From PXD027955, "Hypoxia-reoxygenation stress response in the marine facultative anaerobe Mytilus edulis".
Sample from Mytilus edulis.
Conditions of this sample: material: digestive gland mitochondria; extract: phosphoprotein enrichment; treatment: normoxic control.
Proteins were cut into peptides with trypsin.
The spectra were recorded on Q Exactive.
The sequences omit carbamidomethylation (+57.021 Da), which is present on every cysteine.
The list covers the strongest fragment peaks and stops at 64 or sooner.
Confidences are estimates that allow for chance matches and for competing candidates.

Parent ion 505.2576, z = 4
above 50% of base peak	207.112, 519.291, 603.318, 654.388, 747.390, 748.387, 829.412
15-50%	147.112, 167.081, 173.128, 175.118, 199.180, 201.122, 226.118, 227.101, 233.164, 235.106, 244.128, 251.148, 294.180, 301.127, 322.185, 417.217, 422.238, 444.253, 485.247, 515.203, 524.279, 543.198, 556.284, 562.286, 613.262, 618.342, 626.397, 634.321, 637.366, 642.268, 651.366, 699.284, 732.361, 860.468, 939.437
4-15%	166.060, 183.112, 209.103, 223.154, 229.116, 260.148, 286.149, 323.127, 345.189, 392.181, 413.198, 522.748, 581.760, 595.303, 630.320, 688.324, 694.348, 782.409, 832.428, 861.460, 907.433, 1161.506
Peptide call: SFLHAYLDKNPEVSNQR - 0.99
Elemental formula: C89H136N26O28; Precursor error: -0.2 ppm; Backbone bonds with an ion: 9 of 16; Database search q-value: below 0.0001; Order taken from the database: S1-F2, L3-H4, Y6-L7, D8-N10, V13-S14, N15-Q16
Annotated peaks: [(175.12, "y1"), (417.22, "y3"), (603.32, "y5"), (732.36, "y6"), (829.41, "y7"), (235.11, "b2"), (485.25, "b4"), (556.28, "b5"), (832.43, "b7"), (595.30, "b10^2+"), (286.15, "y2-17"), (207.11, "a2"), (322.19, "internal LHA"), (392.18, "internal YLD"), (413.20, "internal PEVS")]